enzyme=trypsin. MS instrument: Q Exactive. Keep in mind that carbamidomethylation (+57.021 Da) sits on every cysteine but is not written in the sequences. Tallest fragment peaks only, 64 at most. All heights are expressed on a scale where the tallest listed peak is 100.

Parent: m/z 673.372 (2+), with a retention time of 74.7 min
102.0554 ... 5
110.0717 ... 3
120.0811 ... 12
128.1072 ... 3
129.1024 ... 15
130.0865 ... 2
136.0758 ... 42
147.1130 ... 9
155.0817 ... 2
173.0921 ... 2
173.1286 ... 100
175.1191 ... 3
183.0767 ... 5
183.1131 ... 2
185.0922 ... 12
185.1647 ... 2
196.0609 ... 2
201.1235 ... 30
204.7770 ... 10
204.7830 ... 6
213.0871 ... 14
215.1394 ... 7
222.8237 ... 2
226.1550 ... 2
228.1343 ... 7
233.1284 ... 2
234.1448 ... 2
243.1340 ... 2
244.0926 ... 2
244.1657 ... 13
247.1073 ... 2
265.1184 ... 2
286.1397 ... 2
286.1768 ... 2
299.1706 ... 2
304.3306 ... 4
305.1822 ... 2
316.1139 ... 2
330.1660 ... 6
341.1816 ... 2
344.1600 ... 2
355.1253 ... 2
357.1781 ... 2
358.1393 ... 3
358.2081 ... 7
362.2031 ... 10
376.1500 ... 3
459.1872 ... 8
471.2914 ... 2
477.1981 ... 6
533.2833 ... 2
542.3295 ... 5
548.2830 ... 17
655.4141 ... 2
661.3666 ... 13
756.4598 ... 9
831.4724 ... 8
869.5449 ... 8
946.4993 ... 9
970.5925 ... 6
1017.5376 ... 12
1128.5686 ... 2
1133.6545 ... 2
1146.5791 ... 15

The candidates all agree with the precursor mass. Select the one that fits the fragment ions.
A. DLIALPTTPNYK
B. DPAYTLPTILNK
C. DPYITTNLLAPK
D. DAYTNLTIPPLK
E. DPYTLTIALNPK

DPYTLTIALNPK, listed as E. Count the b and y ions that match: 1 for A, 3 for B, 8 for C, 1 for D and 13 for E.

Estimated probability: 0.99
What each peak is: 147.1130: y_1 +K, 244.1657: y_2 +P, 358.2081: y_3 +N, 471.2914: y_4 +L, 542.3295: y_5 +A, 655.4141: y_6 +I, 756.4598: y_7 +T, 869.5449: y_8 +L, 970.5925: y_9 +T, 1133.6545: y_10 +Y, 213.0871: b_2 +DP, 376.1500: b_3 +Y, 477.1981: b_4 +T, 129.1024: y_1-H2O, 130.0865: y_1-NH3, 226.1550: y_2-H2O, 341.1816: y_3-NH3, 358.1393: b_3-H2O, 459.1872: b_4-H2O, 185.0922: a_2, 286.1768: internal TIA, 299.1706: internal ALN, 136.0758: immonium Y
Probable co-eluting peptide: SIEADGLLWGASK/2 at m/z 673.85, with 201.1235: b_2, 234.1448: y_2, 305.1822: y_3, 330.1660: b_3, 362.2031: y_4, 548.2830: y_5, 661.3666: y_6, 831.4724: y_8, 946.4993: y_9, 1017.5376: y_10, 1146.5791: y_11